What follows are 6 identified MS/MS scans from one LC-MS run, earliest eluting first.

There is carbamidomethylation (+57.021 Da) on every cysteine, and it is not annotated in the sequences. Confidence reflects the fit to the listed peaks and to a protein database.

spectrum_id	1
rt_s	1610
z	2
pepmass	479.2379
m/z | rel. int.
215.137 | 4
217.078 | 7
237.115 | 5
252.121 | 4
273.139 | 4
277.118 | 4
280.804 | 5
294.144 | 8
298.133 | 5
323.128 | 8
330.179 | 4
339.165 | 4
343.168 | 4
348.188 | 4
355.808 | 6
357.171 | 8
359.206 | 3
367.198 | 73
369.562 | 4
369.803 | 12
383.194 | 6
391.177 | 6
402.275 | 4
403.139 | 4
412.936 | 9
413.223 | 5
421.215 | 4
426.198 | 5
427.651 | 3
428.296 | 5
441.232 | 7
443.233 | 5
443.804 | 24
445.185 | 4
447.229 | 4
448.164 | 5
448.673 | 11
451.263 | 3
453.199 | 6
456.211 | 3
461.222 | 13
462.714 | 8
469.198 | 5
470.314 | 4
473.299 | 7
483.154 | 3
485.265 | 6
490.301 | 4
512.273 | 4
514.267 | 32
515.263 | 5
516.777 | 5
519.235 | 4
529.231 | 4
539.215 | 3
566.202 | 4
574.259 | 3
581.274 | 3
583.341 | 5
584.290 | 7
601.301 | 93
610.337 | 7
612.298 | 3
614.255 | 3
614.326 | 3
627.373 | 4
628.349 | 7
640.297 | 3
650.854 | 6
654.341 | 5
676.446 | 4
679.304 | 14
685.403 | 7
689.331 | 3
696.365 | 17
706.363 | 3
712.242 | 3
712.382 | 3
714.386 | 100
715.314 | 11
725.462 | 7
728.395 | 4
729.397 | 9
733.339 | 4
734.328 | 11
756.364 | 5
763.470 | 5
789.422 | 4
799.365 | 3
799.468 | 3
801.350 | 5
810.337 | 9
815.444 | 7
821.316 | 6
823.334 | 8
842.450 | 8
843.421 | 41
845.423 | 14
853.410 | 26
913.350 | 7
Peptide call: NELSFYGK (0.98)
Precursor error: +0.9 ppm
Observed mass: 956.461 Da
Fragment annotation: 339.165 -> b(3)-H2O, 357.171 -> b(3), 367.198 -> y(3), 426.198 -> b(4)-H2O, 514.267 -> y(4), 574.259 -> b(5)-NH3, 601.301 -> y(5), 696.365 -> y(6)-H2O, 714.386 -> y(6), 843.421 -> y(7)

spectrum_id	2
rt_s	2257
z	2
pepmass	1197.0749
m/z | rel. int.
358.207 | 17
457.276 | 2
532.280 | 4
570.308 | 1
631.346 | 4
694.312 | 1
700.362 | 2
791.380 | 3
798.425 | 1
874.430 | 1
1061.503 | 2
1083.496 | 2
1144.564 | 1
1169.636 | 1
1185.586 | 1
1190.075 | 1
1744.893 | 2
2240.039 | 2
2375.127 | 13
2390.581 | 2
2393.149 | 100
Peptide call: GVDFIVCNTDSQALQNSSVPNK (0.90)
Precursor error: +1.0 ppm
Protein's organism: Flavobacterium johnsoniae
Observed mass: 2392.135 Da
Fragment annotation: 358.207 -> y(3), 457.276 -> y(4), 532.280 -> b(5), 631.346 -> b(6), 791.380 -> b(7), 1061.503 -> y(19)++, 2393.149 -> parent

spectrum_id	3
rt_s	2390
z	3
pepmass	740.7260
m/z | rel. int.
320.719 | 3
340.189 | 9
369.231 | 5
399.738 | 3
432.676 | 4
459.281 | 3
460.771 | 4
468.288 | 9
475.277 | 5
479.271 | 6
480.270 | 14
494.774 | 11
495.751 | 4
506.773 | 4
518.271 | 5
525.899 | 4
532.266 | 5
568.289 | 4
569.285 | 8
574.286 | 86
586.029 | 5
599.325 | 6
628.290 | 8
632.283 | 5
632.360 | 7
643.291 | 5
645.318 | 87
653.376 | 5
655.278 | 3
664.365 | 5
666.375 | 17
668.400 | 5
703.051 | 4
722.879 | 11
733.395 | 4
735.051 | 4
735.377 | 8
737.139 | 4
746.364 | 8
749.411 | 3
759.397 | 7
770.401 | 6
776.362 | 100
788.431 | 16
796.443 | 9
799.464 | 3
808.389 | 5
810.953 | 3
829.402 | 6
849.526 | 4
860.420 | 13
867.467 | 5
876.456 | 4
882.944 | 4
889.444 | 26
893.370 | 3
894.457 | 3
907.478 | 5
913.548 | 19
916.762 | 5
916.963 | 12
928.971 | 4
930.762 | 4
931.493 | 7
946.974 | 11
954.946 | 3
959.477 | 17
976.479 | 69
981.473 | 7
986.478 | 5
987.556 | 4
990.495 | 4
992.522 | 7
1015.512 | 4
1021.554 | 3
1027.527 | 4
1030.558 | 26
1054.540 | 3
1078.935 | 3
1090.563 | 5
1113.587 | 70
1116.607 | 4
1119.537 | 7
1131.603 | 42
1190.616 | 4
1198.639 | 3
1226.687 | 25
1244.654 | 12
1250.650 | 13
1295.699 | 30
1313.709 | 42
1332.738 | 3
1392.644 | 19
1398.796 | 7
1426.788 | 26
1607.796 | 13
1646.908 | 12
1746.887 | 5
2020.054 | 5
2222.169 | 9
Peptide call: VTKQPLEYATISIMAPNDTK (0.99)
Precursor error: +2.4 ppm
Protein's organism: Flavobacterium johnsoniae
Observed mass: 2219.156 Da
Fragment annotation: 340.189 -> internal PLE, 480.270 -> b(8)++, 506.773 -> b(9)-H2O++, 574.286 -> y(5), 628.290 -> y(6)-NH3, 645.318 -> y(6), 666.375 -> b(12)++, 735.051 -> parent-NH3+++, 776.362 -> y(7), 788.431 -> b(14)++, 796.443 -> b(7), 889.444 -> y(8), 976.479 -> y(9), 1030.558 -> b(9), 1113.587 -> b(10)-H2O, 1131.603 -> b(10), 1190.616 -> y(11), 1226.687 -> b(11)-H2O, 1313.709 -> b(12)-H2O, 1426.788 -> b(13)-H2O, 1646.908 -> b(15), 1746.887 -> y(16)-NH3, 2020.054 -> y(18)

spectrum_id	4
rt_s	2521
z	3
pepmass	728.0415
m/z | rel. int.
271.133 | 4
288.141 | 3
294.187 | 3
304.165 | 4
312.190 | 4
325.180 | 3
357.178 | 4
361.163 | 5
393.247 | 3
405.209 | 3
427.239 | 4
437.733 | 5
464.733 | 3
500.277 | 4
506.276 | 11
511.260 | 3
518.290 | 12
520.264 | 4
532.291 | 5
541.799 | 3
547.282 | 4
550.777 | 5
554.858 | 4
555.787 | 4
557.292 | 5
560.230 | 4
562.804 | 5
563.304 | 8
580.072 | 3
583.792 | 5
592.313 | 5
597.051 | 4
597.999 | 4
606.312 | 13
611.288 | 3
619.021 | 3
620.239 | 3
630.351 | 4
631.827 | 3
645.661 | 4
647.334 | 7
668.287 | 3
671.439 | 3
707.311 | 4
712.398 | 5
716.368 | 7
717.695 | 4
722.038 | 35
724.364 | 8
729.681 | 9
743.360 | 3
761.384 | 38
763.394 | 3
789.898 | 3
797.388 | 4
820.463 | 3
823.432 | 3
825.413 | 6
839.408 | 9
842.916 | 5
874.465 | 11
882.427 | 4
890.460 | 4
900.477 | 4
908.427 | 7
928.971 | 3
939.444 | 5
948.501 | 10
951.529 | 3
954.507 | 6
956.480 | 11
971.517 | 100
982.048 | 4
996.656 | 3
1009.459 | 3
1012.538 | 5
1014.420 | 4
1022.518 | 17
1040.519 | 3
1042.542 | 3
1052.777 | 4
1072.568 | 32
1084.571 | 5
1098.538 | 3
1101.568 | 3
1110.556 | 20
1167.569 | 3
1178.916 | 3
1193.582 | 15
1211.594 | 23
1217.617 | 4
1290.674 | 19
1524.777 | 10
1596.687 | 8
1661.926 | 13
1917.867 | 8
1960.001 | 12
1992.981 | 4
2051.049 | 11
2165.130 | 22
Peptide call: MGVVLSHDSLATPINEITER (0.99)
Precursor error: -3.3 ppm
Protein's organism: Flavobacterium johnsoniae
Observed mass: 2181.103 Da
Fragment annotation: 288.141 -> b(3), 304.165 -> y(2), 312.190 -> internal TPI, 357.178 -> internal INE, 405.209 -> y(3), 437.733 -> y(7)++, 500.277 -> y(4)-H2O, 511.260 -> b(10)-H2O++, 518.290 -> y(4), 520.264 -> b(10)++, 555.787 -> b(11)++, 563.304 -> y(10)-H2O++, 606.312 -> b(12)++, 647.334 -> y(5), 722.038 -> parent-H2O+++, 743.360 -> y(6)-H2O, 761.384 -> y(6), 789.898 -> y(14)-NH3++, 839.408 -> b(8), 874.465 -> y(7), 908.427 -> b(9)-H2O, 954.507 -> y(8)-NH3, 971.517 -> y(8), 1072.568 -> y(9), 1110.556 -> b(11), 1193.582 -> b(12)-H2O, 1211.594 -> b(12), 1290.674 -> b(13)-H2O, 2051.049 -> y(19)

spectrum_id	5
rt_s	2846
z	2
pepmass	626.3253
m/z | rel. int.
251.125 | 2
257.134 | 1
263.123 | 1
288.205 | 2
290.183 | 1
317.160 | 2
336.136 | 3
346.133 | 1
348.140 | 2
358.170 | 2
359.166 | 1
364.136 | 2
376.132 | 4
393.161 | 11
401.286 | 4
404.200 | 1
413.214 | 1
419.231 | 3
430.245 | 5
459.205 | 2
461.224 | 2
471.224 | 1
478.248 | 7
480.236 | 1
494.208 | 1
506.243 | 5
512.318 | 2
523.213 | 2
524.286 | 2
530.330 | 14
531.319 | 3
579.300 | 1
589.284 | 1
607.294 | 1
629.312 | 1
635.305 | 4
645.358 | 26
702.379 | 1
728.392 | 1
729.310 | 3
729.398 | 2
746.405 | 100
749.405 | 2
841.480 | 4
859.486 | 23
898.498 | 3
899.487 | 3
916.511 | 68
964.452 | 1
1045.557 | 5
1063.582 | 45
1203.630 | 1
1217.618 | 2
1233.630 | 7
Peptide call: GMFGITDELIR (0.99)
Precursor error: +2.5 ppm
Observed mass: 1250.636 Da
Fragment annotation: 288.205 -> y(2), 336.136 -> b(3), 393.161 -> b(4), 401.286 -> y(3), 419.231 -> internal FGIT, 430.245 -> y(7)++, 478.248 -> a(5), 506.243 -> b(5), 512.318 -> y(4)-H2O, 530.330 -> y(4), 579.300 -> a(6), 589.284 -> b(6)-H2O, 607.294 -> b(6), 645.358 -> y(5), 728.392 -> y(6)-H2O, 746.405 -> y(6), 841.480 -> y(7)-H2O, 859.486 -> y(7), 898.498 -> y(8)-H2O, 899.487 -> y(8)-NH3, 916.511 -> y(8), 964.452 -> b(9), 1045.557 -> y(9)-H2O, 1063.582 -> y(9)

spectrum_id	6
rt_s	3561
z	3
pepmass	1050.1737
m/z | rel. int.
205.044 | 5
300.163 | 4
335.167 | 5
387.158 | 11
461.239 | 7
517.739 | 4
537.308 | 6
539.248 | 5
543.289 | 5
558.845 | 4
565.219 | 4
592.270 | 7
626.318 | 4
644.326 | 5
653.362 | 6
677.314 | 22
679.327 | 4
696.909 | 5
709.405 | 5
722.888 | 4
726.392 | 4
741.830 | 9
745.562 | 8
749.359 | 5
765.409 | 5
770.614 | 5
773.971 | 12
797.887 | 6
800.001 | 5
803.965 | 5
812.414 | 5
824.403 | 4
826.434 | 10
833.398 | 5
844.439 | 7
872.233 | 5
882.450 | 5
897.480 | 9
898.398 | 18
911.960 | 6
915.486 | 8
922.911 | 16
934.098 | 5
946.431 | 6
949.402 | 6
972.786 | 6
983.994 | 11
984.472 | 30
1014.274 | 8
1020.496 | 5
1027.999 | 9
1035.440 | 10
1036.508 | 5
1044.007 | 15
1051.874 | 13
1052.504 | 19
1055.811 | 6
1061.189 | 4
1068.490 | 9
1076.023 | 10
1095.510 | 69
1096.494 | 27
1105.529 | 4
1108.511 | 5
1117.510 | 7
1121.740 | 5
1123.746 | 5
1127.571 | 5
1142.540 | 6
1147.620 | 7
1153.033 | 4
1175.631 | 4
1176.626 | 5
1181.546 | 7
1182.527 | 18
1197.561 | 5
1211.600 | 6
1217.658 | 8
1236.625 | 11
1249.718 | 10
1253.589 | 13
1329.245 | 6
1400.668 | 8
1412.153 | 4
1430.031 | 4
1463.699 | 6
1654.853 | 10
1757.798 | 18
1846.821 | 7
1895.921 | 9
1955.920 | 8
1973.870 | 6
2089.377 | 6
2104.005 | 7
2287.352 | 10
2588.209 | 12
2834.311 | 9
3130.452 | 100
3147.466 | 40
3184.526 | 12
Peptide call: SILNDTSIAFLESYLNNASPTGYESEGQK (0.90)
Precursor error: +3.4 ppm
Protein's organism: Flavobacterium johnsoniae
Observed mass: 3147.499 Da
Fragment annotation: 461.239 -> y(4), 539.248 -> y(10)-H2O++, 626.318 -> b(6)-H2O, 644.326 -> b(6), 677.314 -> y(6), 826.434 -> b(8)-H2O, 844.439 -> b(8), 897.480 -> b(9)-H2O, 915.486 -> b(9), 922.911 -> y(17)++, 1095.510 -> y(10), 1108.511 -> y(20)-H2O++, 1117.510 -> y(20)++, 1153.033 -> y(21)++, 1175.631 -> b(11), 1176.626 -> b(11) isotope, 1182.527 -> y(11), 1253.589 -> y(12), 1757.798 -> y(16), 1895.921 -> b(17), 1973.870 -> y(18), 2588.209 -> y(24)-H2O

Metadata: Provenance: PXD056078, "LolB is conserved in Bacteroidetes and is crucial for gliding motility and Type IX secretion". Source species: Flavobacterium johnsoniae. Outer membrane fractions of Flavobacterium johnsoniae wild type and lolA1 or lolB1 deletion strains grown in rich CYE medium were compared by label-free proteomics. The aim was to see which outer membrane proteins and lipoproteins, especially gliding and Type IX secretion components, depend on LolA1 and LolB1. The proteins were cleaved with trypsin. Run on timsTOF Pro.